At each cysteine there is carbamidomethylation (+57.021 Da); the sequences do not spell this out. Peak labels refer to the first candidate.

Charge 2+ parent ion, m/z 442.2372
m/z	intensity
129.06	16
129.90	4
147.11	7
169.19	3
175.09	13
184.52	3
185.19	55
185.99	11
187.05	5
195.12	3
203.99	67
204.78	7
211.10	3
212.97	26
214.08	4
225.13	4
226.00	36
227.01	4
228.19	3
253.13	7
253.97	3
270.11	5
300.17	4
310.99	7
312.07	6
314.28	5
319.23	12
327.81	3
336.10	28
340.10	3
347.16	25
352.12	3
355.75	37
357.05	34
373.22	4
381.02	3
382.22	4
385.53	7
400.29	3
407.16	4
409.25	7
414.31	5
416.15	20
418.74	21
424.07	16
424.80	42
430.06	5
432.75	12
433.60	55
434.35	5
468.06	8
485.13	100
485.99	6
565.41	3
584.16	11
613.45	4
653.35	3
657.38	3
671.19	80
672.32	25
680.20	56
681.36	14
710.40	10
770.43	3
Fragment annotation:
- 147.11: y1 +K
- 203.99: y2 +G
- 319.23: y3 +D
- 584.16: y5 +HQ
- 671.19: y6 +S
- 336.10: y6^2
- 385.53: y7^2 +V
- 212.97: b2 +LV
- 300.17: b3 +S
- 680.20: b6 +HQD
- 129.06: y1-H2O
- 430.06: y4-NH3
- 195.12: b2-H2O
- 185.19: a2
- 433.60: precursor-H2O^2
- 672.32: y6+i
- 681.36: b6+i
Plausible peptides:
1. LVSHQDGK | 99%
Modifications: none
Chemical formula: C37H62N12O13
Theoretical neutral mass: 882.4559 Da
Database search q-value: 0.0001
From protein: Ribosomal protein uL16 3-hydroxylase (roxA, P27431)
Protein's organism: Escherichia coli
Measured neutral mass: 882.460 Da
Order taken from the database: H4-Q5

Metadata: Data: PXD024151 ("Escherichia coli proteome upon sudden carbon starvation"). Source species: Escherichia coli. The sample: material: cells. Digestion was done with trypsin. Fragmentation by CID; spectra measured on LTQ Orbitrap Elite. Low-resolution MS/MS; allow 0.5 m/z on fragment masses.